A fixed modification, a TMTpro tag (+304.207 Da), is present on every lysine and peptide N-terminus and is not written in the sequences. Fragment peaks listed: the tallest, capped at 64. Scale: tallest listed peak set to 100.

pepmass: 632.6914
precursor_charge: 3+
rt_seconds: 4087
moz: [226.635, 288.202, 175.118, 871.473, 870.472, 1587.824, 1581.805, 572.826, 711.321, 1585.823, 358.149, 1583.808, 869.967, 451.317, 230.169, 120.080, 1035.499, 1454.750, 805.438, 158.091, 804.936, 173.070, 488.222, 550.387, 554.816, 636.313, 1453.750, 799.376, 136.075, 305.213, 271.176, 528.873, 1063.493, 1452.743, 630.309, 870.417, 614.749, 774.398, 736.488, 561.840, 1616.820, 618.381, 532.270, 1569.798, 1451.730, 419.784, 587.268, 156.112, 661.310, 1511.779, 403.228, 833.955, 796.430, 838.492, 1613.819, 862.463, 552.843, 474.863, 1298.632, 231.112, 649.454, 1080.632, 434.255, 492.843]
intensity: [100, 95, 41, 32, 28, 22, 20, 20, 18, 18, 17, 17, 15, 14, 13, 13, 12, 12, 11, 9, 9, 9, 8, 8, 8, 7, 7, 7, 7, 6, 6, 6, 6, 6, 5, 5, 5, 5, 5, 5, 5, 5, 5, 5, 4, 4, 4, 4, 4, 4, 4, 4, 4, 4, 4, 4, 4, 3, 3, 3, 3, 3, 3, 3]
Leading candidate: EKQQLEEDLR - 0.99
PTMs: only the fixed ones | Chemical formula: C69[13C]14H140N18[15N]4O27 | Calculated mass: 1895.0609 Da | Precursor mass error: -4.5 ppm | Share of listed intensity explained: 28% | Bonds covered: 7 of 9 | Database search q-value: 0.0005 | Neutral mass: 1895.052 Da | Stretches of unproven order: K2-Q4
Ion assignments: 288.202 [y2], 175.118 [y1], 805.438 [b8++ isotope], 158.091 [y1-NH3], 804.936 [b8++], 305.213 [whole tag], 271.176 [y2-NH3], 774.398 [y6], 561.840 [b4++], 618.381 [b5++], 532.270 [y4], 661.310 [y5], 403.228 [y3], 796.430 [b8-NH3++], 434.255 [b1]

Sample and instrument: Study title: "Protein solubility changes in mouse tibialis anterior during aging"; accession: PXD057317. The sample is from Mus musculus. Conditions of this sample: material: tibialis anterior muscle; fraction: 54. Digestion enzyme: trypsin. Acquired on Orbitrap Exploris 480 with HCD.